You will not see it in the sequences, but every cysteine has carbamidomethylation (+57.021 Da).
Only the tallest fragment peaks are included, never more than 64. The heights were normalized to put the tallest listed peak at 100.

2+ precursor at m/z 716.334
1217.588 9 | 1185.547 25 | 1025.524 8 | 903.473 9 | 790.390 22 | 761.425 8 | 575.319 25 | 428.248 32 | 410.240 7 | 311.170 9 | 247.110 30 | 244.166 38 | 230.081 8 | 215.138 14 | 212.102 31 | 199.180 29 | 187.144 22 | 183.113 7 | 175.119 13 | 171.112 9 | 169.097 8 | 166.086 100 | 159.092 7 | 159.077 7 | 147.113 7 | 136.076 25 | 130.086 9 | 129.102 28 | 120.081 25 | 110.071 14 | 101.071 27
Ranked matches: {"VM[Oxidation]CTYSVFPSPK": "near certain, 99%"}
Modified residues: oxidation on M2; Molecular formula: C64H98N14O19S2; Matched intensity: 45%; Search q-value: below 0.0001; From protein: Tubulin beta chain (PANT1444_LOCUS3371, A0A7S0E3J5); Protein positions: 163-174; Species: Phaeocystis antarctica; Neutral mass: 1430.653 Da; Residues the ladder does not order: V1-M2, T4-Y5, S6-V7, P9-S10
Assignments:
- y1, 147.113
- y2, 244.166
- y4, 428.248
- y5, 575.319
- y7, 761.425
- y9, 1025.524
- y10, 1185.547
- b2, 247.110
- y1-H2O, 129.102
- y1-NH3, 130.086
- y4-H2O, 410.240
- b2-CH4SO, 183.113
- imm(F), 120.081
- imm(Y), 136.076

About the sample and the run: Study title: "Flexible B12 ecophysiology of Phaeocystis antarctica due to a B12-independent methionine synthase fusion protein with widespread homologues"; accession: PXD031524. The sample was prepared from Phaeocystis antarctica. Digest: trypsin. MS/MS acquired on Q Exactive.